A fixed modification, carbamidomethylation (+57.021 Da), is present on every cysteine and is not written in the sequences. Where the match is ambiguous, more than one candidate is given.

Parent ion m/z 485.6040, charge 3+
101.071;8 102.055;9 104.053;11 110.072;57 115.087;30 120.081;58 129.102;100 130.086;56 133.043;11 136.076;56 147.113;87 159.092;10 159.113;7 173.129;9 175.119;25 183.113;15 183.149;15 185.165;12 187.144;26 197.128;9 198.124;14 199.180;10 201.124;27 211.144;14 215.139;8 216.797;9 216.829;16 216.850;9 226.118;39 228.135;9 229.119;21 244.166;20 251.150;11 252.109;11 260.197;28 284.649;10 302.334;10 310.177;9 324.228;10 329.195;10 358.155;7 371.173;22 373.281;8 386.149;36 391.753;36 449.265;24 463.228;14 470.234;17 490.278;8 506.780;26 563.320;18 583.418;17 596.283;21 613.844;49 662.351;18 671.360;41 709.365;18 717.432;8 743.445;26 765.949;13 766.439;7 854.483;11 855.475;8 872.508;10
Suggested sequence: IDTLDDALLRPGR
Assignment confidence: very high
Lower-ranked matches: none in contention
Mods: none
Chemical formula: C62H107N19O21
Theoretical neutral mass: 1453.7889 Da
Mass error: +0.9 ppm
Share of listed intensity explained: 22%
From protein: 26S protease regulatory subunit 8/ ATP-dependent (QR46_1913, A0A132NVI9)
Observed mass: 1453.790 Da
Order taken from the database: A7-R10, P11-G12
Fragment assignments:
y1 +R	175.119
y3 +PG	329.195
y7++	391.753
y8++ +D	449.265
y9++ +D	506.780
y10++ +L	563.320
y11++ +T	613.844
y12++ +D	671.360
b2 +ID	229.119
y12-H2O++	662.351
a2	201.124

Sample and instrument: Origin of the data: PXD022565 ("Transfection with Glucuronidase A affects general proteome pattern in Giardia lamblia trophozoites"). The sample under study is from Giardia duodenalis assemblage B. Conditions of this sample: strain: WBC6; material: trophozoites; genotype: wild type (untransfected); medium: modified TYI-S-33. Protease used: trypsin. How were the spectra acquired? On Q Exactive HF, using HCD.